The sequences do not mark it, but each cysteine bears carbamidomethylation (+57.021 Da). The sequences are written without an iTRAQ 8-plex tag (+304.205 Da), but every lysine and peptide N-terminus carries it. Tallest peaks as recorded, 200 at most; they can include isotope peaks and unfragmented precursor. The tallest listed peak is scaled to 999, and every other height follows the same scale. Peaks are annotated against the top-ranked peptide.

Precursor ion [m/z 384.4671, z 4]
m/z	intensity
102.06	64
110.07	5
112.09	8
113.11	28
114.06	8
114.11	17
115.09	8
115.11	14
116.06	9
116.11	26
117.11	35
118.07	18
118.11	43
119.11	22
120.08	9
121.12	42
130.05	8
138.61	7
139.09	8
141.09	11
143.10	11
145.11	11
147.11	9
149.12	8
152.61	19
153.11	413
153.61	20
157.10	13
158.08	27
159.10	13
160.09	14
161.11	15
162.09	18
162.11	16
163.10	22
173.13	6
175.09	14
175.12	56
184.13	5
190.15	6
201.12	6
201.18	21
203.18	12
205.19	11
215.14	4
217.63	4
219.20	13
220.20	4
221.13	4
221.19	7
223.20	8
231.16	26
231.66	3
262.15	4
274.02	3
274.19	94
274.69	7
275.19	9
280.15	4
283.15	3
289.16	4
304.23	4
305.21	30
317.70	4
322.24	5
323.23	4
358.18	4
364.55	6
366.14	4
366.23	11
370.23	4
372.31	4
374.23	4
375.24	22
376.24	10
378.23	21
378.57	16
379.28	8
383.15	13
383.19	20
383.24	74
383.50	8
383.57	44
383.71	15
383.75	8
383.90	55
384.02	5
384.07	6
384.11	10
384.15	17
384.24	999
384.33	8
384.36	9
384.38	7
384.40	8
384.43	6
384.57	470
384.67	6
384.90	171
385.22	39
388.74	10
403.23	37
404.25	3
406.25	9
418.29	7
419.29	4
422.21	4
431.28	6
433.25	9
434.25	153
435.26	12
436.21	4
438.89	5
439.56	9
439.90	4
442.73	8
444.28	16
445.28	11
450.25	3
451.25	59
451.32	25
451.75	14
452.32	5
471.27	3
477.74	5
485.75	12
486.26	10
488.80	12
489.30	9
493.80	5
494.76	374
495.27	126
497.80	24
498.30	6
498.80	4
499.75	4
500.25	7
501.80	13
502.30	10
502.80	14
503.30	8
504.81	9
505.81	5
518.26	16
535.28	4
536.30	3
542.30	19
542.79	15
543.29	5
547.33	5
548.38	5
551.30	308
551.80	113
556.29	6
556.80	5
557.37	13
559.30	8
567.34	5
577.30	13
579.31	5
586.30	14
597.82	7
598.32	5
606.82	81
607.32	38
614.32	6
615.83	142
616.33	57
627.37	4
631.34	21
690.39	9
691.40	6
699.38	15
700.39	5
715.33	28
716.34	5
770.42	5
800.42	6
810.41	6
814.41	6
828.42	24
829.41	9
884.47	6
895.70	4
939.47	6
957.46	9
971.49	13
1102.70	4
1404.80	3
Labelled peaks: 175.12 -> y1; 274.19 -> y2; 403.23 -> y3; 518.26 -> y4; 631.34 -> y5; 451.25 -> y7^2; 494.76 -> y8^2; 551.30 -> y9^2; 434.25 -> b1; 547.33 -> b2; 385.22 -> y3-H2O; 500.25 -> y4-H2O; 770.42 -> y6-NH3; 884.47 -> y7-NH3; 442.73 -> y7-NH3^2; 971.49 -> y8-NH3; 485.75 -> y8-H2O^2; 542.30 -> y9-H2O^2; 542.79 -> y9-NH3^2; 173.13 -> int. LS-CO; 201.12 -> int. LS; 358.18 -> int. SNR; 384.24 -> int. NRL; 471.27 -> int. LSNR; 102.06 -> imm(E); 112.09 -> imm(R-NH3); 113.11 -> reporter ion; 114.11 -> reporter ion; 115.11 -> reporter ion; 116.11 -> reporter ion; 117.11 -> reporter ion; 118.11 -> reporter ion; 119.11 -> reporter ion; 121.12 -> reporter ion; 275.19 -> y2 M+1; 435.26 -> b1 M+1; 451.75 -> y7^2 M+1; 486.26 -> y8-H2O^2 M+1; 495.27 -> y8^2 M+1; 543.29 -> y9-NH3^2 M+1; 551.80 -> y9^2 M+1
Candidate: ELSNRLDEVR
Chance of being right: 99%
Modified residues: only the fixed ones
Elemental formula: C57[13C]7H111N20[15N]O22
Calculated monoisotopic mass: 1533.8418 Da
Precursor mass error: -1.6 ppm
Intensity explained: 50%
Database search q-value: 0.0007
Protein: Uncharacterized protein (PTTT1_LOCUS26294, A0A8J9X7H2)
Taxon: Phaeodactylum tricornutum
Precursor neutral mass: 1533.839 Da

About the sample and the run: Sampled organism(s): Phaeodactylum tricornutum. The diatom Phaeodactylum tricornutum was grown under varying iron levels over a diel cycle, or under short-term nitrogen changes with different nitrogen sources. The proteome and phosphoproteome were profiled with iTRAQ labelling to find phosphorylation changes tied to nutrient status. Sample conditions: material: cells. The digest was prepared with trypsin. Mass spectrometer used: LTQ Orbitrap Velos.